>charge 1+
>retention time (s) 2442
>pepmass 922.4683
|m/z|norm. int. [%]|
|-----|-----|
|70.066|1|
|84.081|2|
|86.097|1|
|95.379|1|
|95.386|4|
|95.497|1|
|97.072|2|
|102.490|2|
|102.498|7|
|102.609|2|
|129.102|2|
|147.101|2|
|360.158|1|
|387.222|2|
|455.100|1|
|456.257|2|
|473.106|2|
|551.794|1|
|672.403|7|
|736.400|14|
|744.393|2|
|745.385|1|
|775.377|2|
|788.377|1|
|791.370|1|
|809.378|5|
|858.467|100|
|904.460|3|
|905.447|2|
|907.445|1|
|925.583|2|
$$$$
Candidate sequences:
1. GELRTSM[Oxidation]L, 90%
Modified residues: oxidation on M7 | Chemical formula: C37H67N11O14S | Calculated monoisotopic mass: 921.4590 Da | Matched intensity: 73% | Cleavages seen: 3 of 7 | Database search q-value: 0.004 | From protein: Vacuolar protein sorting-associated protein 35 (VPS35, Q96QK1) | Residues: 51-58 | Observed mass: 921.461 Da | Order not shown by the fragments: G1-E2, L3-R4, T5-M7
Interpreted peaks: y(6) (736.400), b(4) (456.257), b(7) (791.370), y(6)-CH4SO (672.403), p-CH4SO (858.467), p-H2O (904.460), p-NH3 (905.447), Imm-L/I (86.097)

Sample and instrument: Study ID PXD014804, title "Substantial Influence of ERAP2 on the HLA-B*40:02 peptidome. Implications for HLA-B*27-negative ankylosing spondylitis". Source organism: Homo sapiens. Sample details: strain: HMy2.C1R transfected with HLA-B*40:02; material: B lymphoblastoid cells; extract: HLA class I-bound peptides (W6/32 immunoaffinity, acid elution). Proteolytic digestion was not part of the sample preparation. Mass spectrometer Q Exactive, fragmentation HCD.